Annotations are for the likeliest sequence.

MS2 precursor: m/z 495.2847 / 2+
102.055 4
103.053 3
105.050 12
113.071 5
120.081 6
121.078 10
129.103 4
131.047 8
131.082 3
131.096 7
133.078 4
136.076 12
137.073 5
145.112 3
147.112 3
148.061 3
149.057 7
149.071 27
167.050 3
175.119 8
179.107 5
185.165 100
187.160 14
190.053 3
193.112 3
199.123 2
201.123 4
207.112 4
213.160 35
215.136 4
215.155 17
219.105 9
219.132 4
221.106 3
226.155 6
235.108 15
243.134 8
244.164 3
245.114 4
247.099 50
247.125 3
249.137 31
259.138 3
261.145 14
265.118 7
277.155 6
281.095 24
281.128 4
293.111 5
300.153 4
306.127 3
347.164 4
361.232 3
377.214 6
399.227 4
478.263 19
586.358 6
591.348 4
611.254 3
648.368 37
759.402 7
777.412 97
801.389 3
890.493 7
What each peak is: 175.119 -> y1 +R; 377.214 -> y3 +TT; 478.263 -> y4 +T; 591.348 -> y5 +I; 648.368 -> y6 +G; 777.412 -> y7 +E; 890.493 -> y8 +I; 213.160 -> b2 +VI; 399.227 -> b4 +EG; 259.138 -> y2-17; 759.402 -> y7-18; 185.165 -> a2; 243.134 -> internal IE; 300.153 -> internal IEG; 102.055 -> imm(E)
Likeliest peptide: VIEGITTTR
Assignment confidence: 0.99
PTMs: none; Formula: C42H76N12O15; Explained intensity: 47%; Neutral mass: 988.555 Da; Residues the ladder does not order: none

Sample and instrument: Organism(s): Physcomitrium patens. Experimental condition: material: protonema; treatment: low light; mixed genotypes: wild type background (plastid roGFP2 sensor line) and gr1 knockout. The sample was digested using trypsin. Fragmentation: HCD; instrument: Q Exactive.